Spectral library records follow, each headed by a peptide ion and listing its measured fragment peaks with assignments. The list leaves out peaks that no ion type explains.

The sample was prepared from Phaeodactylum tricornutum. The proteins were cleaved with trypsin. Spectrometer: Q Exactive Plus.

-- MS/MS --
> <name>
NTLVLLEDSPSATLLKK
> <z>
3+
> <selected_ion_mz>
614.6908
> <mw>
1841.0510
# m/z	Height	assignment
129.102	832	y1-H2O
130.086	202	y1-NH3
147.112	347	y1
185.164	776	internal LV-CO
187.144	235	internal TL-CO
188.102	714	a2
198.087	410	b2-H2O
199.180	647	internal LL-CO
213.159	964	internal LV
215.138	463	internal TL
216.097	850	b2
227.175	411	internal LL
243.133	325	internal LE
275.207	284	y2
311.170	444	b3-H2O
312.152	175	b3-NH3
326.243	326	internal LVL
329.181	492	b3
388.291	177	y3
428.249	200	b4
429.277	367	y8²⁺
585.817	186	y11-H2O²⁺
602.422	195	y5
651.369	282	y12²⁺
760.492	320	y7
857.544	1000	y8
944.577	515	y9
1059.604	695	y10
1170.632	183	y11-H2O
1188.647	669	y11
1301.728	318	y12
Confidence: confident, 99%

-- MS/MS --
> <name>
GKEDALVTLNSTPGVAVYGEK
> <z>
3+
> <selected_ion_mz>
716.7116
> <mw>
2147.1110
# m/z	Height	assignment
155.081	202	internal PG
167.092	71	y3²⁺
184.071	65	internal NS-H2O
186.123	157	b2
187.143	191	internal TL-CO
201.122	93	internal VT
202.081	79	internal NS
215.138	137	internal TL
228.133	114	internal LN
254.149	176	internal PGV
315.165	73	b3
316.113	65	internal EDA
325.185	234	internal PGVA
329.180	75	internal TLN
333.175	110	y3
424.256	127	internal PGVAV
429.199	65	internal EDAL
430.195	69	b4
460.247	285	y9²⁺
496.238	403	y4
587.318	80	internal PGVAVY
595.306	174	y5
614.313	212	b6
666.345	264	y6
713.380	244	b7
765.415	115	y7
796.418	106	b8-H2O
814.426	151	b8
822.432	304	y8
919.485	1000	y9
927.517	78	b9
1221.606	64	y12
1222.606	74	y12 M+1
Confidence: confident, 99%